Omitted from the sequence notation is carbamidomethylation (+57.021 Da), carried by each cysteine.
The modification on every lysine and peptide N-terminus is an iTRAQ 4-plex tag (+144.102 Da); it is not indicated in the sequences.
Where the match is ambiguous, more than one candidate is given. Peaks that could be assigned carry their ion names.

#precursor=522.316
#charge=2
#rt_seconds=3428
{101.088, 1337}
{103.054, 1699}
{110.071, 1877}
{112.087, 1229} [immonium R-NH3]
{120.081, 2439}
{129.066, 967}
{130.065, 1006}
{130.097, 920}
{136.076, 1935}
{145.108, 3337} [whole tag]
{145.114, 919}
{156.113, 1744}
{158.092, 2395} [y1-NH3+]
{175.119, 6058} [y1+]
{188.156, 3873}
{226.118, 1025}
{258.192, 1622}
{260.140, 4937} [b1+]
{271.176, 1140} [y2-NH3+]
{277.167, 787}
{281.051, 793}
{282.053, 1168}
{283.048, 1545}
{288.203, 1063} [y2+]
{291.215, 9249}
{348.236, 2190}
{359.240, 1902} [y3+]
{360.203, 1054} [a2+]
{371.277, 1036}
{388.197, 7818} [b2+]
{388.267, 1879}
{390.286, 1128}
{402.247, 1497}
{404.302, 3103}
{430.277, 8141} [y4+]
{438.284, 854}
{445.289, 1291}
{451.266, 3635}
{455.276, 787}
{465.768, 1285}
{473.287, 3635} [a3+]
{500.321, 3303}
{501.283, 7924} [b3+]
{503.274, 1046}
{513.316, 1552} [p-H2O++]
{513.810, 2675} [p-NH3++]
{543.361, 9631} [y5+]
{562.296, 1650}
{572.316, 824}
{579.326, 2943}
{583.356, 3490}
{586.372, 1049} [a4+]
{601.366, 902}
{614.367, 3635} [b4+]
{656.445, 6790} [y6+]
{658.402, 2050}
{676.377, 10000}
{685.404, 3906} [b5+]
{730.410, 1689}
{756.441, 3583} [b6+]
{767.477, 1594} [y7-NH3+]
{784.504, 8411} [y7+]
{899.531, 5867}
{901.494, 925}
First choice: DQLLAAIR (confidence 99%)
Modifications: only the fixed ones
Formula: C43[13C]3H82N13[15N]O13
Calculated monoisotopic mass: 1042.6257 Da
Bond coverage: 7 of 7
Protein's organism: Homo sapiens
Residues the ladder does not order: none

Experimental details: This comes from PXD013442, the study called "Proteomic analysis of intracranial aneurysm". Biological source: Homo sapiens. Sample conditions: material: brain vessel tissue; groups in itraq mix: control and three intracranial aneurysm subgroups (pooled). The digestion used trypsin. The mass spectrometer used was LTQ Orbitrap, with HCD as the fragmentation method.